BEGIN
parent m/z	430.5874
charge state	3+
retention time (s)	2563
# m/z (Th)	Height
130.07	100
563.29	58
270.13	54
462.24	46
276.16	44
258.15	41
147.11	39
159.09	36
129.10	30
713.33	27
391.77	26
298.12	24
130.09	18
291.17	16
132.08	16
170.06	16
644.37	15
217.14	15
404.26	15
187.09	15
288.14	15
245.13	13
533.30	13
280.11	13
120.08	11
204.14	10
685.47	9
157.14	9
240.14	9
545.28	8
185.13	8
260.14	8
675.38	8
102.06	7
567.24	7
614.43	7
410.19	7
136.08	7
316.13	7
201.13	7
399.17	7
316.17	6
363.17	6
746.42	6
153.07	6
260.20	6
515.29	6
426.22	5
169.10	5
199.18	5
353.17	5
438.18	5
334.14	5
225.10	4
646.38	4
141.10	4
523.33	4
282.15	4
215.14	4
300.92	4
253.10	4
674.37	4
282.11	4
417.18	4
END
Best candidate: KLTVSDLELSGK
Match probability: 99%
Modifications: none
Molecular formula: C56H100N14O20
Theoretical neutral mass: 1288.7238 Da
Precursor mass error: +12.8 ppm
Matched intensity: 23%
Backbone bonds with an ion: 6 of 11
Measured neutral mass: 1288.740 Da
Cleavage: one end was not made by the enzyme
Identified fragments: 102.06 E immonium; 129.10 y1-H2O; 130.09 y1-NH3; 147.11 y1; 204.14 y2; 258.15 y5-H2O^2; 291.17 y3; 404.26 y4; 515.29 y5-H2O; 533.30 y5; 644.37 b6; 646.38 y6

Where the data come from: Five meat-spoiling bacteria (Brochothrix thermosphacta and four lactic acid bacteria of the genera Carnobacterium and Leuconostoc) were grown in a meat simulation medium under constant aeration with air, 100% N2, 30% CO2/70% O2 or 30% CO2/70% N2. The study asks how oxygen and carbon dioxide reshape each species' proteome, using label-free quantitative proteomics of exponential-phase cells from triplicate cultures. Recorded for this sample: material: bacterial cells; medium: meat simulation medium; time: exponential growth phase. The enzyme used for digestion was trypsin. Spectra were acquired by HCD fragmentation; the instrument was Q Exactive HF-X.